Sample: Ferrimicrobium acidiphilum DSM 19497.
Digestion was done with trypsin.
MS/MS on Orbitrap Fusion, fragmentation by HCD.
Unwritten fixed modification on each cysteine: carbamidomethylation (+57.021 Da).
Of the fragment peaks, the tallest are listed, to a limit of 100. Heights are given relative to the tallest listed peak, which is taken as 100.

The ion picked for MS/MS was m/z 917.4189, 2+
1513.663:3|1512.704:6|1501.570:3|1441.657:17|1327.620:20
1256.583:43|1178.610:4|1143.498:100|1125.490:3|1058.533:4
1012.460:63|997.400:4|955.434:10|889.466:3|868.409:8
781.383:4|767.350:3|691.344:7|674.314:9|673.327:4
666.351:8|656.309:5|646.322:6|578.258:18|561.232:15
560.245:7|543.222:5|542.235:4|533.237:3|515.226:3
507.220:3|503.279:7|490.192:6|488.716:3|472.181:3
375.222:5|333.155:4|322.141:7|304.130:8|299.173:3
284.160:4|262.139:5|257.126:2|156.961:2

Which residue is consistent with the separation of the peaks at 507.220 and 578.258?
Taking the difference yields 71.038, in agreement with alanine (A), residue mass 71.037.

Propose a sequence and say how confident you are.
SSFANAIMGSSDYQIDK 0.99

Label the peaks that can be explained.
int ANA: 257.126
y2: 262.139
int NAI: 299.173
b3-18: 304.130
b3: 322.141
int FAN: 333.155
y3: 375.222
b5-17: 490.192
y4: 503.279
b5: 507.220
b6-18: 560.245
b6-17: 561.232
b6: 578.258
y5: 666.351
b7-18: 673.327
b7-17: 674.314
b7: 691.344
y6: 781.383
y7: 868.409
y8: 955.434
y9: 1012.460
y10-18: 1125.490
y10: 1143.498
y11: 1256.583
y12: 1327.620
y13: 1441.657
y14: 1512.704